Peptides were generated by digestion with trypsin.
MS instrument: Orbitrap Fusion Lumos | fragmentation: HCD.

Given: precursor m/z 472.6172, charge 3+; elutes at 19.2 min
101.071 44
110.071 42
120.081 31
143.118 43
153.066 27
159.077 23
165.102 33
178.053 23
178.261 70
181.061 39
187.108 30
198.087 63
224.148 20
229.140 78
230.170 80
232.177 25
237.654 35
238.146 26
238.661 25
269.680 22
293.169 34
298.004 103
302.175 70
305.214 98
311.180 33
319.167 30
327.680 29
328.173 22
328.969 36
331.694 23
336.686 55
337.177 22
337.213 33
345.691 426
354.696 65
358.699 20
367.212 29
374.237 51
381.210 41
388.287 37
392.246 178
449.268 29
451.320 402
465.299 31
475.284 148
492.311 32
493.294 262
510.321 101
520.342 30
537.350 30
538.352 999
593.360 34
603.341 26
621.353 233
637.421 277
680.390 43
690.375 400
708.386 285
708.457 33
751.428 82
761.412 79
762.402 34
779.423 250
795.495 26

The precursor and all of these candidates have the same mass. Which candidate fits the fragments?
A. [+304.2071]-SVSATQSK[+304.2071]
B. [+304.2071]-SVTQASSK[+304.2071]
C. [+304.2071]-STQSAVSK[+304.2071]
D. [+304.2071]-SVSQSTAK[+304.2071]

Candidate C. Ion types: b and y; matched: 4 for A, 4 for B, 11 for C and 2 for D.

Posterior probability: 99%
Peak labels:
imm(Q)	101.071
int(SA)	159.077
int(VS)	187.108
y2++	269.680
tag ion	305.214
b1+	392.246
y1+	451.320
a2+	465.299
b2-H2O+	475.284
b2+	493.294
y2-H2O+	520.342
y2+	538.352
a3+	593.360
b3-H2O+	603.341
b3+	621.353
y3+	637.421
a4+	680.390
b4-H2O+	690.375
b4+	708.386
y4+	708.457
a5+	751.428
b5-H2O+	761.412
b5-NH3+	762.402
b5+	779.423
y5+	795.495